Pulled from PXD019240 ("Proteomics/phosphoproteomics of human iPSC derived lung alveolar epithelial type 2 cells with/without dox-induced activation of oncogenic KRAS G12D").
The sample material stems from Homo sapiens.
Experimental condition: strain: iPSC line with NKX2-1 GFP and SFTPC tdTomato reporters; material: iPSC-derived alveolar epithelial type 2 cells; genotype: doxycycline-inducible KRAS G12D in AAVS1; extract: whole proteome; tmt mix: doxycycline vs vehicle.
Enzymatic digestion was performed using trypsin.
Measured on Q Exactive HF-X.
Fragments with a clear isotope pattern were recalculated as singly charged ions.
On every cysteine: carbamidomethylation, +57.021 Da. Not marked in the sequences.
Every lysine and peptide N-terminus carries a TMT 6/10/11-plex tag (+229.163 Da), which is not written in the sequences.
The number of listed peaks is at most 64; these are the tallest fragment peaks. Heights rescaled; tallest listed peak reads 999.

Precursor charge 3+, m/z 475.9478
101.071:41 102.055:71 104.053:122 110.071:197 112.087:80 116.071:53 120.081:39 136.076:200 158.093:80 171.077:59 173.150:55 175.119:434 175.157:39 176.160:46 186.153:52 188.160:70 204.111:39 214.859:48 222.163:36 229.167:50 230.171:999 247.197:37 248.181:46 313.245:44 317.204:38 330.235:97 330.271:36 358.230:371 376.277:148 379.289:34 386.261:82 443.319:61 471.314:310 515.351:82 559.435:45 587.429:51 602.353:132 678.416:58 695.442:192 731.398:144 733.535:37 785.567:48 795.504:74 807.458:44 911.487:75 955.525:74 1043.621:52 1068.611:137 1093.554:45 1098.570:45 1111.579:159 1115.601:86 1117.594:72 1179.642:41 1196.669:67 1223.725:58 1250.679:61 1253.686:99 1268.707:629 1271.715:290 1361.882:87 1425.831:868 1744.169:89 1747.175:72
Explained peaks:
| m/z | ion |
|---|---|
| 175.119 | y(1) |
| 695.442 | y(3) |
| 955.525 | y(5) |
| 1068.611 | y(6) |
| 358.230 | b(1) |
| 471.314 | b(2) |
| 602.353 | b(3) |
| 731.398 | b(4) |
| 158.093 | y(1)-NH3 |
| 515.351 | y(2)-NH3 |
| 678.416 | y(3)-NH3 |
| 807.458 | y(4)-NH3 |
| 330.235 | a(1) |
| 443.319 | a(2) |
| 1425.831 | p |
| 101.071 | imm Q |
| 102.055 | imm E |
| 104.053 | imm M |
| 112.087 | imm R-NH3 |
| 136.076 | imm Y |
| 230.171 | cleaved tag |
Likeliest peptide: QIMEYKR
Conf.: probable
Runners-up: nothing close
Calculated mass: 1424.8216 Da
Precursor error: +0.0 ppm
Cleavages seen: 5 of 6
Source protein: Putative ribosome-binding factor A, mitochondrial (RBFA, Q8N0V3)
Neutral mass: 1424.822 Da
Residues the ladder does not order: Y5-K6